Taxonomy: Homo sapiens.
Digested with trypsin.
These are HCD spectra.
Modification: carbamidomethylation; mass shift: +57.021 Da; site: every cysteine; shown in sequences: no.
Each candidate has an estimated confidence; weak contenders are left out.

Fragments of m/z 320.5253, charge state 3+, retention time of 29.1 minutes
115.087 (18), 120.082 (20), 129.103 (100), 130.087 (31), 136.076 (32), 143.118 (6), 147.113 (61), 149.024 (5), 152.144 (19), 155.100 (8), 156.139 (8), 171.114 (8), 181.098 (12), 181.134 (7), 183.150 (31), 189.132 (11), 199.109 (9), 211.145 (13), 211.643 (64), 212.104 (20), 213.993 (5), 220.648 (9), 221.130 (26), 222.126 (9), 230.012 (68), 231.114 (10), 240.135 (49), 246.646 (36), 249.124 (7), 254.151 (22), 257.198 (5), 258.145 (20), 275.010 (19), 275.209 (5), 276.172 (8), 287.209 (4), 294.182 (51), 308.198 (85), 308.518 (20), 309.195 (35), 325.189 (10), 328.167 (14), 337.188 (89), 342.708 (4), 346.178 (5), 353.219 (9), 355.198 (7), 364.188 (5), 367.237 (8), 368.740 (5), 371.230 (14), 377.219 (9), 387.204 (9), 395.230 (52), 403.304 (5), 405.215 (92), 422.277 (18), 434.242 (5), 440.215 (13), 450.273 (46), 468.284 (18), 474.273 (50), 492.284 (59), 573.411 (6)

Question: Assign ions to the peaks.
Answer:
y1 +K	147.113
y2 +F	294.182
y3 +T	395.230
y4 +P	492.284
y4++	246.646
b2 +EK	258.145
b3 +P	355.198
b4 +L	468.284
y1-H2O	129.103
y1-NH3	130.087
y2-H2O	276.172
y3-H2O	377.219
y4-H2O	474.273
y6-H2O++	342.708
b2-H2O	240.135
b3-H2O	337.188
b4-H2O	450.273
int PLP	308.198
int PTF-H2O	328.167
int PTF	346.178
immonium F	120.082

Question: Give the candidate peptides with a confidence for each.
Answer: EKPLPTFK
Conf.: 99%
Lower-ranked matches: none in contention

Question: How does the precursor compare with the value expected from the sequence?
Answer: Calculated m/z: 320.5235; error: +5.5 ppm.

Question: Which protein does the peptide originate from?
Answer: Phosphatidylinositol 4-phosphate 5-kinase type-1 alpha (PIP5K1A, Q99755), residues 275 to 282 (shared; other genes: 1).

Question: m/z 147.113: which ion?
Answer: m/z 147.113, ion y1, the last residue (K), charge 1+.